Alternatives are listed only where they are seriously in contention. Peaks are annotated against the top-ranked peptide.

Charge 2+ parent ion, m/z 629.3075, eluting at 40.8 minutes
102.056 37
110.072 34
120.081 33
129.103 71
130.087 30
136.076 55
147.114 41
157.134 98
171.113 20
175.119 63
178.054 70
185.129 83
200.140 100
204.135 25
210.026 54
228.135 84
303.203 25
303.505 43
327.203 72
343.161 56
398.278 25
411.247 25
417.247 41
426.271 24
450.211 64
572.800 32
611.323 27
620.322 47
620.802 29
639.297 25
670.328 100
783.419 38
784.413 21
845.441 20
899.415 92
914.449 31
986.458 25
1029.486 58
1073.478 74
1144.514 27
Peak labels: 157.134 a2+, 899.415 y7+, 185.129 b2+, 1073.478 y9+, 129.103 y1-H2O+, 450.211 y7++, 343.161 int ASSP, 136.076 Imm-Y, 147.114 y1+, 102.056 Imm-E, 120.081 Imm-F, 130.087 y1-NH3+, 1144.514 y10+, 986.458 y8+, 639.297 y5+
Leading candidate: LASSPYFETDK (99%)
Monoisotopic mass: 1256.5925 Da; Precursor mass error: +6.3 ppm; Cleavages seen: 6 of 10; Protein: Mannose-6-phosphate isomerase (KB449_19670, A0ABT6TKF0); Measured neutral mass: 1256.600 Da; Residues the ladder does not order: P5-Y6, F7-D10

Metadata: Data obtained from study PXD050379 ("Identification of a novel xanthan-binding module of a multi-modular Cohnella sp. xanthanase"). The material is from Cohnella sp. Sample details: strain: 56 VKM B-36720; genome: JAZDQE000000000; material: culture supernatant (secretome); extract: in-gel tryptic digest. Proteins were digested with trypsin. Fragmentation by HCD; spectra measured on Q Exactive HF.